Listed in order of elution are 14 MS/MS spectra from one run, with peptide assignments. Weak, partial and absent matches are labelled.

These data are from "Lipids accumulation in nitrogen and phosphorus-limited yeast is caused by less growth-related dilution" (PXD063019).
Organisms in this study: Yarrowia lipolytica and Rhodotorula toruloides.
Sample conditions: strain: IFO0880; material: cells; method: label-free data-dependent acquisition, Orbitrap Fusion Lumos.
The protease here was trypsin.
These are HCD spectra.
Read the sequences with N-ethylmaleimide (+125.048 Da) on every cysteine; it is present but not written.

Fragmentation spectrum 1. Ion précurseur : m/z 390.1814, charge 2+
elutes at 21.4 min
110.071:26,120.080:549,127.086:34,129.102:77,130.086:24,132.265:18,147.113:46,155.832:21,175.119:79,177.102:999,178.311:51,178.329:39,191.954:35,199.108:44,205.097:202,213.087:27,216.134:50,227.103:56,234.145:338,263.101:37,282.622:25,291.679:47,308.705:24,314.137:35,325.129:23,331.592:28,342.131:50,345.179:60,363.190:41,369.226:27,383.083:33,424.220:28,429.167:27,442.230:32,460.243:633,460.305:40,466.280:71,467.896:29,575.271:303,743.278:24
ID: GFDPESK (prob. 0.99)
Peak labels: {"F immonium": 120.080, "y_1-H2O+": 129.102, "y_1-NH3+": 130.086, "y_1+": 147.113, "a_2+": 177.102, "internal-PE-CO": 199.108, "b_2+": 205.097, "internal-DP": 213.087, "y_2-H2O+": 216.134, "internal-PE": 227.103, "y_2+": 234.145, "internal-FD": 263.101, "internal-PES": 314.137, "internal-DPE": 342.131, "y_3-H2O+": 345.179, "y_3+": 363.190, "y_4-H2O+": 442.230, "y_4+": 460.243, "y_5+": 575.271}

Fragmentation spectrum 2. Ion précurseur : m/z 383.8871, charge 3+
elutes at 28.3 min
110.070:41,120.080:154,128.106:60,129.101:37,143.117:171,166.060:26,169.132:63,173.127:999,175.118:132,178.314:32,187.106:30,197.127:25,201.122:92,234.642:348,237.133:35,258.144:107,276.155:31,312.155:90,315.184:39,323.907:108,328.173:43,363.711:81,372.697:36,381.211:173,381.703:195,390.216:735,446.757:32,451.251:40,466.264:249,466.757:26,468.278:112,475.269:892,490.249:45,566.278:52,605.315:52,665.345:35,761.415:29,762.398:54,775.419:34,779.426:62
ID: SIGIPVDHRR (prob. 0.99)
Peak labels: {"H immonium": 110.070, "internal-PV-CO": 169.132, "a_2+": 173.127, "y_1+": 175.118, "internal-PV": 197.127, "b_2+": 201.122, "y_3++": 234.642, "b_3+": 258.144, "internal-PVD": 312.155, "y_6-H2O++": 381.211, "y_6-NH3++": 381.703, "y_6++": 390.216, "y_7++": 446.757, "y_3-NH3+": 451.251, "y_8-H2O++": 466.264, "y_8-NH3++": 466.757, "b_5+": 468.278, "y_8++": 475.269, "y_4-NH3+": 566.278, "internal-PVDHR": 605.315, "y_5-NH3+": 665.345, "y_6-H2O+": 761.415, "y_6-NH3+": 762.398, "y_6+": 779.426}

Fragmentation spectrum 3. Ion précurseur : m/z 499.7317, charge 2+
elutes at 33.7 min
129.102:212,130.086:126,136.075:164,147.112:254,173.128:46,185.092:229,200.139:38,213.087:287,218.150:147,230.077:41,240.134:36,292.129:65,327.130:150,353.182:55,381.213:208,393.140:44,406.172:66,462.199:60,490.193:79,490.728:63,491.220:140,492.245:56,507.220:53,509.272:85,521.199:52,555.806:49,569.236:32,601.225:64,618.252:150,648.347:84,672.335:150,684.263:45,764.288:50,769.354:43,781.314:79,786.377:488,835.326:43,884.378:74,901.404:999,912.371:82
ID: PDNYQYAK (prob. 0.99)
Peak labels: {"y_1-H2O+": 129.102, "y_1-NH3+": 130.086, "Y immonium": 136.075, "y_1+": 147.112, "a_2+": 185.092, "y_2-H2O+": 200.139, "b_2+": 213.087, "y_2+": 218.150, "internal-DN": 230.077, "internal-YQ": 292.129, "b_3+": 327.130, "y_3+": 381.213, "internal-DNY": 393.140, "internal-NYQ": 406.172, "a_4+": 462.199, "b_4+": 490.193, "prec-H2O++": 490.728, "prec-NH3++": 491.220, "y_4-NH3+": 492.245, "y_4+": 509.272, "internal-DNYQ": 521.199, "internal-NYQY": 569.236, "b_5-NH3+": 601.225, "b_5+": 618.252, "y_5+": 672.335, "b_6-NH3+": 764.288, "y_6-NH3+": 769.354, "b_6+": 781.314, "y_6+": 786.377, "b_7-NH3+": 835.326, "y_7-NH3+": 884.378, "y_7+": 901.404}

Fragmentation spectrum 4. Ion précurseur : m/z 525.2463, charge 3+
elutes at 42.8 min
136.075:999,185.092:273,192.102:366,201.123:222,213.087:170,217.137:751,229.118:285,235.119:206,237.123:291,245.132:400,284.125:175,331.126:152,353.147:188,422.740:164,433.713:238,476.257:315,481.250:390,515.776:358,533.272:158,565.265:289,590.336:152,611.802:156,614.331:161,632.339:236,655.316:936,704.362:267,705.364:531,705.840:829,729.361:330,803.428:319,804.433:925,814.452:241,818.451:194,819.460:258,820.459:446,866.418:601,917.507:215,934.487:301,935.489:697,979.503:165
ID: YTSNEIHDLYYR (prob. 0.99)
Peak labels: {"Y immonium": 136.075, "a_2+": 237.123, "internal-SNE": 331.126, "y_6++": 433.713, "y_7-H2O++": 481.250, "y_9++": 611.802, "y_4+": 614.331, "y_10++": 655.316, "y_11++": 705.840, "y_5+": 729.361, "y_6+": 866.418, "y_7+": 979.503}

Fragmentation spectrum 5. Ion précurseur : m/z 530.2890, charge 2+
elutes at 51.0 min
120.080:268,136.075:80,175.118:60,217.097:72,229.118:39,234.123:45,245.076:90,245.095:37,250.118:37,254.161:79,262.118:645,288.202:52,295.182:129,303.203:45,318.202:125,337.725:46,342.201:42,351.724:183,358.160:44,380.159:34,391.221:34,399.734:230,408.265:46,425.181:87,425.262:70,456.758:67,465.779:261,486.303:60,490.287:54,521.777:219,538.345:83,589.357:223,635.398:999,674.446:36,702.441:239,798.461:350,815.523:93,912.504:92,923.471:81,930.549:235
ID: FNYPLHIR (prob. 0.99)
Peak labels: {"F immonium": 120.080, "Y immonium": 136.075, "y_1+": 175.118, "a_2+": 234.123, "b_2-NH3+": 245.095, "b_2+": 262.118, "y_2+": 288.202, "y_5++": 318.202, "y_6-NH3++": 391.221, "y_6++": 399.734, "b_3+": 425.181, "y_3+": 425.262, "y_7++": 456.758, "prec-NH3++": 521.777, "y_4+": 538.345, "y_5+": 635.398, "y_6+": 798.461, "y_7+": 912.504}

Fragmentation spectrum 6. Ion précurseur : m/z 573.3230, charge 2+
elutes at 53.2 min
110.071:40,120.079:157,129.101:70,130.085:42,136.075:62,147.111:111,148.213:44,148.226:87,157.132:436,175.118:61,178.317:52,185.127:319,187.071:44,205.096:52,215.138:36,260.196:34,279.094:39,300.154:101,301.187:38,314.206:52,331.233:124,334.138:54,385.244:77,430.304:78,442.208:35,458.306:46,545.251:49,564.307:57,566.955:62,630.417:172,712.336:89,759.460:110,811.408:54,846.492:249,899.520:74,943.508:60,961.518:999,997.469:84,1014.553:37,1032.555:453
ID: LADSESLVALK (prob. 0.99)
Peak labels: {"y_1-H2O+": 129.101, "y_1-NH3+": 130.085, "y_1+": 147.111, "a_2+": 157.132, "b_2+": 185.127, "internal-AD": 187.071, "y_2+": 260.196, "b_3+": 300.154, "y_3-NH3+": 314.206, "y_3+": 331.233, "y_4+": 430.304, "y_6+": 630.417, "y_7+": 759.460, "y_8+": 846.492, "y_9-H2O+": 943.508, "y_9+": 961.518, "y_10-H2O+": 1014.553, "y_10+": 1032.555}

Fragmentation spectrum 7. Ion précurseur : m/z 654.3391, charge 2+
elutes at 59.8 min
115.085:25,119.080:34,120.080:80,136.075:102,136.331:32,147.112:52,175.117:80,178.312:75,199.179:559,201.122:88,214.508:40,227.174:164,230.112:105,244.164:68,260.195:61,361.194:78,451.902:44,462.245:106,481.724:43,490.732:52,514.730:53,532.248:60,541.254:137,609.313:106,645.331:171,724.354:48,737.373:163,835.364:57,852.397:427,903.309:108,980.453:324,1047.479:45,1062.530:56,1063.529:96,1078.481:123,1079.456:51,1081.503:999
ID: LITQDQFTWR (prob. 0.99)
Peak labels: {"F immonium": 120.080, "y_1+": 175.117, "a_2+": 199.179, "b_2+": 227.174, "internal-TQ": 230.112, "y_2+": 361.194, "y_3+": 462.245, "y_7-H2O++": 481.724, "y_7++": 490.732, "y_8-H2O++": 532.248, "y_8++": 541.254, "y_4+": 609.313, "prec-H2O++": 645.331, "y_5+": 737.373, "y_6-NH3+": 835.364, "y_6+": 852.397, "y_7+": 980.453, "y_8+": 1081.503}

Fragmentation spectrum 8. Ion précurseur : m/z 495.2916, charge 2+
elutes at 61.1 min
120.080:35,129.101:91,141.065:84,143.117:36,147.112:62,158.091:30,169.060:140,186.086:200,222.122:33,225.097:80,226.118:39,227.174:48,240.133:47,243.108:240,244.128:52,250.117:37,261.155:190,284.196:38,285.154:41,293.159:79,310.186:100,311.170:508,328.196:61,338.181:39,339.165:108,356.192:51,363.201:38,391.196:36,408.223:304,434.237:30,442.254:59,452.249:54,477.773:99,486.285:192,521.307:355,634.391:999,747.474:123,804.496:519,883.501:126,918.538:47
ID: ANGILLFNK (prob. 0.99)
Peak labels: {"F immonium": 120.080, "y_1-H2O+": 129.101, "y_1+": 147.112, "a_2+": 158.091, "b_2-NH3+": 169.060, "b_2+": 186.086, "b_3-H2O+": 225.097, "internal-IL": 227.174, "b_3+": 243.108, "y_2-NH3+": 244.128, "y_2+": 261.155, "internal-GIL": 284.196, "internal-NGI": 285.154, "a_4+": 328.196, "b_4-H2O+": 338.181, "b_4-NH3+": 339.165, "b_4+": 356.192, "y_3-NH3+": 391.196, "y_3+": 408.223, "b_5-NH3+": 452.249, "prec-H2O++": 486.285, "y_4+": 521.307, "y_5+": 634.391, "y_6+": 747.474, "y_7+": 804.496, "y_8+": 918.538}

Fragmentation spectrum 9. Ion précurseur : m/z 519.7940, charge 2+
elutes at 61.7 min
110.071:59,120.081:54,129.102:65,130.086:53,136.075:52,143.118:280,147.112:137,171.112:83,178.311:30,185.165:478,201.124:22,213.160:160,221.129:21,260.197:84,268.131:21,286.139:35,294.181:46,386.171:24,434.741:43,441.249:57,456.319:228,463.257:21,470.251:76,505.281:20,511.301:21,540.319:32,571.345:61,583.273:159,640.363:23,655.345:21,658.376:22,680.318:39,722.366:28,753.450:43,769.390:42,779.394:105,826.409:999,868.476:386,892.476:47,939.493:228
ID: GLDLS[Dehydrated]DPVLK (prob. 0.55); else GLD[Dehydrated]LSDPVLK (prob. 0.15)
The doubt is over which residue is modified.
Peak labels, taking the likeliest candidate: {"y_1-H2O+": 129.102, "y_1-NH3+": 130.086, "a_2+": 143.118, "y_1+": 147.112, "b_2+": 171.112, "internal-VL-CO": 185.165, "internal-VL": 213.160, "y_2+": 260.197, "b_3-H2O+": 268.131, "b_3+": 286.139, "y_8++": 434.741, "y_4+": 456.319, "y_5+": 571.345, "b_6+": 583.273, "y_6+": 640.363, "b_7+": 680.318, "y_7+": 753.450, "b_8+": 779.394, "y_8+": 868.476, "b_9+": 892.476}

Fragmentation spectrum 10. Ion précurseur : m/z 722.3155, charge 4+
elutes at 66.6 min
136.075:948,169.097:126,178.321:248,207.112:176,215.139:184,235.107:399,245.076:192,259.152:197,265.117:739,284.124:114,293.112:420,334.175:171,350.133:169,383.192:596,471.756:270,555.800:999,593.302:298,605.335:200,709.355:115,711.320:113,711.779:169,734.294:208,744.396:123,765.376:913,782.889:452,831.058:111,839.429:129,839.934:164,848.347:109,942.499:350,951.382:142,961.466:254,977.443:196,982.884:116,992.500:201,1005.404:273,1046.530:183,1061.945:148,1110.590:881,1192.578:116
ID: YEGIQLEHVETNPMAEGGLPADYTAK with an iron(III) ion in place of three protons (+52.911 Da); the site is not settled (prob. 0.40)
Peak labels: {"Y immonium": 136.075, "a_2+": 265.117, "internal-PAD": 284.124, "b_2+": 293.112, "b_3+": 350.133, "y_7++": 383.192, "y_7+": 765.376, "y_10+": 992.500, "y_12+": 1192.578}

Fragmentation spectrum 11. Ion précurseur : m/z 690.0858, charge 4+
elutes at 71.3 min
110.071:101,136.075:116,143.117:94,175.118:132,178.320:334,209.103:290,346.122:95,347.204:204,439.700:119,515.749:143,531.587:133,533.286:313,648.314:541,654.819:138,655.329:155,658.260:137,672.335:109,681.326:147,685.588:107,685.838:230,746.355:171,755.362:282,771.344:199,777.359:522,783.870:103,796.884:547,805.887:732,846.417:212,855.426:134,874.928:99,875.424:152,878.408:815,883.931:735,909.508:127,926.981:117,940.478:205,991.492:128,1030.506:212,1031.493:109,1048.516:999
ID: AHN[Deamidated]GYNIVSTHISNTVGLTEDWTAR (prob. 0.75); else AHNGYN[Deamidated]IVSTHISNTVGLTEDWTAR (prob. 0.20)
The doubt is over which residue is modified.
Peak labels, taking the likeliest candidate: {"H immonium": 110.071, "Y immonium": 136.075, "y_1+": 175.118, "b_2+": 209.103, "y_3+": 347.204, "y_7++": 439.700, "y_9-H2O++": 515.749, "y_4+": 533.286, "y_5+": 648.314, "b_12++": 654.819, "b_6+": 658.260, "prec-H2O++++": 685.588, "prec-NH3++++": 685.838, "b_14-H2O++": 746.355, "b_14++": 755.362, "b_7+": 771.344, "y_6+": 777.359, "b_15-H2O++": 796.884, "b_15++": 805.887, "b_16-H2O++": 846.417, "b_16++": 855.426, "b_17-H2O++": 874.928, "b_17-NH3++": 875.424, "y_7+": 878.408, "b_17++": 883.931, "b_18++": 940.478, "y_8+": 991.492, "y_9-H2O+": 1030.506, "y_9-NH3+": 1031.493, "y_9+": 1048.516}

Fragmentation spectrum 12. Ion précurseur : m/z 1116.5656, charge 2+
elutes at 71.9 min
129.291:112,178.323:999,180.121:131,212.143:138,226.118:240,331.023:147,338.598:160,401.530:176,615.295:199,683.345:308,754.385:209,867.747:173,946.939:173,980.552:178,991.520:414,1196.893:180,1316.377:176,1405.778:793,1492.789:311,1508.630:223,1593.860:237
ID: YSPQYTSPTLNLLAPQPGER (prob. 0.90)
Peak labels: {"internal-PQ": 226.118, "y_6+": 683.345, "y_7+": 754.385, "y_9+": 980.552, "y_18++": 991.520, "y_13+": 1405.778, "y_15+": 1593.860}

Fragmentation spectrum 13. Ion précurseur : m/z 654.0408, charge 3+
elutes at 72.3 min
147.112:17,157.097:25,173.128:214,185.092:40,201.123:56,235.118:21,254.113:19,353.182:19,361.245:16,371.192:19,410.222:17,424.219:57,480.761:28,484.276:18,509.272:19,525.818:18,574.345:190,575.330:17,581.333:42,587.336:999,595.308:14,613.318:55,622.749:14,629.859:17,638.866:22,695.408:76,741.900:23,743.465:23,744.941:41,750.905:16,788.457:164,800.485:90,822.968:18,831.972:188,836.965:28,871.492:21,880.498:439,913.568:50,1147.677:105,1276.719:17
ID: SLPSSVLEPHLGPTAITIK (prob. 0.99)
Peak labels: {"y_1+": 147.112, "internal-PS-CO": 157.097, "a_2+": 173.128, "internal-PS": 185.092, "b_2+": 201.123, "internal-PH": 235.118, "y_3+": 361.245, "internal-PSSV": 371.192, "internal-PSSVL": 484.276, "y_10++": 525.818, "y_11++": 574.345, "y_17+++": 587.336, "internal-PSSVLE": 613.318, "y_12-H2O++": 629.859, "y_12++": 638.866, "y_13++": 695.408, "y_7+": 743.465, "y_14++": 744.941, "y_15++": 788.457, "y_8+": 800.485, "y_16-H2O++": 822.968, "y_16++": 831.972, "y_17-H2O++": 871.492, "y_17++": 880.498, "y_9+": 913.568, "y_11+": 1147.677, "y_12+": 1276.719}

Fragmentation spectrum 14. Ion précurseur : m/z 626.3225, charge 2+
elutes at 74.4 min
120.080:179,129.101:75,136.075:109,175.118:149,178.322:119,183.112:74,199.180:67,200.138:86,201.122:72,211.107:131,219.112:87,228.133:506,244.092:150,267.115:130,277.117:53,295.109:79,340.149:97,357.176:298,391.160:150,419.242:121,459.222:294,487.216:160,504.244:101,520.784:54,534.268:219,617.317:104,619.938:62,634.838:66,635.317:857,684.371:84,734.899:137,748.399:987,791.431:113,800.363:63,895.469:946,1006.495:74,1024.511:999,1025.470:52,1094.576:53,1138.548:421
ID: INEFLTDMIR (prob. 0.99)
Peak labels: {"F immonium": 120.080, "y_1+": 175.118, "a_2+": 200.138, "b_2-NH3+": 211.107, "b_2+": 228.133, "internal-NE": 244.092, "internal-EF": 277.117, "b_3-NH3+": 340.149, "b_3+": 357.176, "internal-NEF": 391.160, "y_3+": 419.242, "b_4-NH3+": 487.216, "b_4+": 504.244, "y_4+": 534.268, "y_5+": 635.317, "y_6+": 748.399, "y_7+": 895.469, "y_8-H2O+": 1006.495, "y_8+": 1024.511, "y_9+": 1138.548}